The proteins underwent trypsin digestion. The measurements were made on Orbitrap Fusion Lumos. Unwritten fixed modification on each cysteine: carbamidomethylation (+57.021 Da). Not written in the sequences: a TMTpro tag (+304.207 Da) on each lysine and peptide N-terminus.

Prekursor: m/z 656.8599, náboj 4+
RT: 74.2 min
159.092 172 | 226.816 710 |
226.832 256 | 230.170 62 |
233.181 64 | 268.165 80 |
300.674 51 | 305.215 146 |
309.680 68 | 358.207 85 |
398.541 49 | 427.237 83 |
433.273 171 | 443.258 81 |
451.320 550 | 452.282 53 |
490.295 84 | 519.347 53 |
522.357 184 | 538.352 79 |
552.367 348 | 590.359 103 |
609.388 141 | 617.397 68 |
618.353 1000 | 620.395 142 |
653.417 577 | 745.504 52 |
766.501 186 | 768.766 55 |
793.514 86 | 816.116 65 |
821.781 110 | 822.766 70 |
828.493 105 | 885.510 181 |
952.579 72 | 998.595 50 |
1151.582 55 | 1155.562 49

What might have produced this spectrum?
QGQPIGLGEASNDTWITTK
P(correct): 0.99

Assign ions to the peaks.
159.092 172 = immonium W | 226.816 710 = unknown |
226.832 256 = unknown | 230.170 62 = unknown |
233.181 64 = unknown | 268.165 80 = int. PIG |
300.674 51 = unknown | 305.215 146 = intact tag |
309.680 68 = unknown | 358.207 85 = unknown |
398.541 49 = unknown | 427.237 83 = unknown |
433.273 171 = b1 | 443.258 81 = unknown |
451.320 550 = y1 | 452.282 53 = unknown |
490.295 84 = b2 | 519.347 53 = unknown |
522.357 184 = unknown | 538.352 79 = unknown |
552.367 348 = y2 | 590.359 103 = a3 |
609.388 141 = unknown | 617.397 68 = unknown |
618.353 1000 = b3 | 620.395 142 = unknown |
653.417 577 = y3 | 745.504 52 = unknown |
766.501 186 = y4 | 768.766 55 = unknown |
793.514 86 = unknown | 816.116 65 = unknown |
821.781 110 = unknown | 822.766 70 = unknown |
828.493 105 = b5 | 885.510 181 = b6 |
952.579 72 = y5 | 998.595 50 = b7 |
1151.582 55 = unknown | 1155.562 49 = unknown

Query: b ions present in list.
b1, b2, b3, b5, b6 and b7.

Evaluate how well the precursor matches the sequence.
Against the calculated m/z of 656.8598, the error is +0.1 ppm.

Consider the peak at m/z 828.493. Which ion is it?
m/z 828.493 corresponds to b5, i.e. the first 5 residues (QGQPI), charge 1+.